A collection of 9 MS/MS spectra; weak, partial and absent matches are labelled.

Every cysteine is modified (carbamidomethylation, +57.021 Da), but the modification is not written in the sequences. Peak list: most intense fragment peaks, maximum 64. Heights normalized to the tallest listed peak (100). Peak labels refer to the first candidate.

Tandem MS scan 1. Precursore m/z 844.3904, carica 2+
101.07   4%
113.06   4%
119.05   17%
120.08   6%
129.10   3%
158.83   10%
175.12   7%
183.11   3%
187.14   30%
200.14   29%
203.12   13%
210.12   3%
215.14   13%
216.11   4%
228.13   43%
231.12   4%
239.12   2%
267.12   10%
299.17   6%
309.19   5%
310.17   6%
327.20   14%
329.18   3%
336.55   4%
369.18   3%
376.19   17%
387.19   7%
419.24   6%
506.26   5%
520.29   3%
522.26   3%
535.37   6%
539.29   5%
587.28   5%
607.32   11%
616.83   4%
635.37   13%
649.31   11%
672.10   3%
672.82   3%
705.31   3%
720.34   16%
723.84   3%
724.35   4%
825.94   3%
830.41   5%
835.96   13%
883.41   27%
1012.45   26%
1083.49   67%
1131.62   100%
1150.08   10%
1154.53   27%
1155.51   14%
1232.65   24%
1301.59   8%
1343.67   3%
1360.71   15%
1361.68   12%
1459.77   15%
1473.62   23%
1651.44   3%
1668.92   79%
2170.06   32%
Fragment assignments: no assignments
Sequence: not identified

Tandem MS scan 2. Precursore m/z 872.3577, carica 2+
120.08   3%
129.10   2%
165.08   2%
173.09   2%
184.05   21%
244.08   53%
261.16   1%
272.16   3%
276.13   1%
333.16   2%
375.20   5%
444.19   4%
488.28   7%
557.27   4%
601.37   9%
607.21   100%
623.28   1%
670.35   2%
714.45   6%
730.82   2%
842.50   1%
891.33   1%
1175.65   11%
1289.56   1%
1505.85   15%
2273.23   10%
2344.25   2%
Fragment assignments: no assignments
Sequence: no peptide assigned

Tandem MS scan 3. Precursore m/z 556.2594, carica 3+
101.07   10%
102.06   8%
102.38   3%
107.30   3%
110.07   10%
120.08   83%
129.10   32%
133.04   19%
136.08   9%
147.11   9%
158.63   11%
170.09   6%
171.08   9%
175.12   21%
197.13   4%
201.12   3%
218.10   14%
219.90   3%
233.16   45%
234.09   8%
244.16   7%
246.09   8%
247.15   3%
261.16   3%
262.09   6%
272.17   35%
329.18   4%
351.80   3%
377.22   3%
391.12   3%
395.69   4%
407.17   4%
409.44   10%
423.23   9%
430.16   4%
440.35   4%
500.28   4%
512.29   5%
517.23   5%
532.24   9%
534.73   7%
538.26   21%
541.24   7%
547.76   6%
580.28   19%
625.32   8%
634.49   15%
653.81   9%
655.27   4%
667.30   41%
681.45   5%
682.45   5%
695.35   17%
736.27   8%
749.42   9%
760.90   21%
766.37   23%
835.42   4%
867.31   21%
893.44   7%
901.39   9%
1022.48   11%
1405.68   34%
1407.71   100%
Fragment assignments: no assignments
Sequence: no peptide assigned

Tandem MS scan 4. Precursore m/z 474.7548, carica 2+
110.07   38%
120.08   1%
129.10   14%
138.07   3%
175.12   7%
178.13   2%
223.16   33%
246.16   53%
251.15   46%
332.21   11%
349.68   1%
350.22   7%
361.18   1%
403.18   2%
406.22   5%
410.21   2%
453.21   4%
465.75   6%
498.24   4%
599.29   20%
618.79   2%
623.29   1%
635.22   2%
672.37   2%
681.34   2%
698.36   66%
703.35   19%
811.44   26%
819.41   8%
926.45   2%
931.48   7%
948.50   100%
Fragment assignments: no assignments
Sequence: no reliable match

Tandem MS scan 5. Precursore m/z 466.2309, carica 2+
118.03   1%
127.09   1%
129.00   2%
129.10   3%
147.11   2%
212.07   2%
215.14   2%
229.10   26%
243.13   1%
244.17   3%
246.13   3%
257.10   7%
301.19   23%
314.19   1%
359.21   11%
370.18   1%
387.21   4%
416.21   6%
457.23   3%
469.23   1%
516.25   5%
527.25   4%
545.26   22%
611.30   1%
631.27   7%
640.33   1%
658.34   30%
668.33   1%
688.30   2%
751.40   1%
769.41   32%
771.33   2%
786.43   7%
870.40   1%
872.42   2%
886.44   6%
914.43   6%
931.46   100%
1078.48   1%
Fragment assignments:
931.46: parent
301.19: y3
631.27: b4
457.23: parent-H2O++
244.17: y2
129.10: y1-H2O
147.11: y1
688.30: b5
Sequence: QCRWGPK [0.35]

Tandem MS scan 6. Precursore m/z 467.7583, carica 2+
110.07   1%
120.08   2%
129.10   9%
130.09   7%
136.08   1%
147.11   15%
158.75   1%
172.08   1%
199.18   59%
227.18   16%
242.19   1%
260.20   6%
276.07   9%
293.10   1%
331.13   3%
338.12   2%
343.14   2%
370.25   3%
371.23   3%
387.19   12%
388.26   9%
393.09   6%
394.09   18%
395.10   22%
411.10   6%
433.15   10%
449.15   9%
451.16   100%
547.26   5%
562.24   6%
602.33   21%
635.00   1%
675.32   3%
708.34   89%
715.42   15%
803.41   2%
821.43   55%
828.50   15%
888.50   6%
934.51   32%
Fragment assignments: no assignments
Sequence: unassigned

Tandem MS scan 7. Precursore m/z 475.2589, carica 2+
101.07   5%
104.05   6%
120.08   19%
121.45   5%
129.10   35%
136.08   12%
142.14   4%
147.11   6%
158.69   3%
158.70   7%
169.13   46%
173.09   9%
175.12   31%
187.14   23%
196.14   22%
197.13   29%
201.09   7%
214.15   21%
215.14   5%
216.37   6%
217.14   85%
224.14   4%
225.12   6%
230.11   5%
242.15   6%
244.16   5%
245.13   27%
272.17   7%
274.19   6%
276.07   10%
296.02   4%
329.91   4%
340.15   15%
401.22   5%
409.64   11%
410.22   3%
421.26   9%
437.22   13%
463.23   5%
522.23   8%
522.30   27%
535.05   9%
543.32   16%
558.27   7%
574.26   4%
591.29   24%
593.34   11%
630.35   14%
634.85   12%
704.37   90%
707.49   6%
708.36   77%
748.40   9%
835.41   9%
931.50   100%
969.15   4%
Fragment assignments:
708.36: y6
175.12: y1
522.30: y4
214.15: a2
120.08: F immonium
340.15: b3-NH3
593.34: y5
421.26: y3
242.15: b2
225.12: b2-NH3
274.19: y2
101.07: a1
224.14: b2-H2O
Sequence: QIDATFVR [0.95]
Theoretical neutral mass: 948.5029 Da
Precursor error: +0.4 ppm

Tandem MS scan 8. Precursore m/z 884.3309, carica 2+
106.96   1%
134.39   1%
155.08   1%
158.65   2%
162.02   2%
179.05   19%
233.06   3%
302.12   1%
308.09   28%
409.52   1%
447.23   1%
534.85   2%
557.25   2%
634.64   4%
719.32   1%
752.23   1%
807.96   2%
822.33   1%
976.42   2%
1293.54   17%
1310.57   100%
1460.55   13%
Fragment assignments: no assignments
Sequence: unassigned

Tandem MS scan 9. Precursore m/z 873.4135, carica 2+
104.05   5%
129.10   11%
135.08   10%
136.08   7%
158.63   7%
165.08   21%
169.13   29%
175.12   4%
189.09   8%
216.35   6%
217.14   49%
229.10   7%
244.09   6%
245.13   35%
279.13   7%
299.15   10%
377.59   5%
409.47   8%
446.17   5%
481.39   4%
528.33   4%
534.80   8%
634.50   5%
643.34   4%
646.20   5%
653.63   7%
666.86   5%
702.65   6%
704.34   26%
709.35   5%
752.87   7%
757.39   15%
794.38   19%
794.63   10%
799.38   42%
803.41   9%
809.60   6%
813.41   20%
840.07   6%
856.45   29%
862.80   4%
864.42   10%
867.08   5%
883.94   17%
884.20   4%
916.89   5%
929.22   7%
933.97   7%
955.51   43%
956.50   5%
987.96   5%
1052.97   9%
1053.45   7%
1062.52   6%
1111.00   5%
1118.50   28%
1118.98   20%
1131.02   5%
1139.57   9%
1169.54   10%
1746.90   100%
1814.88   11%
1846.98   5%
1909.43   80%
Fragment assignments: no assignments
Sequence: no peptide assigned

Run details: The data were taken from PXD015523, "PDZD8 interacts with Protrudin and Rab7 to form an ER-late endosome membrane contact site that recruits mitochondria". Species: Homo sapiens. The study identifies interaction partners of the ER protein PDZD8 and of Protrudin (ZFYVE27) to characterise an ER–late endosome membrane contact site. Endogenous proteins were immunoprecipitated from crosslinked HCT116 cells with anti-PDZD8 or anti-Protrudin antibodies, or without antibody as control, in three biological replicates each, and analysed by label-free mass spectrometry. The proteins had been digested by trypsin. The mass spectrometer was Q Exactive Plus. Processing: isotope clusters collapsed and converted to charge 1; other peaks left as measured.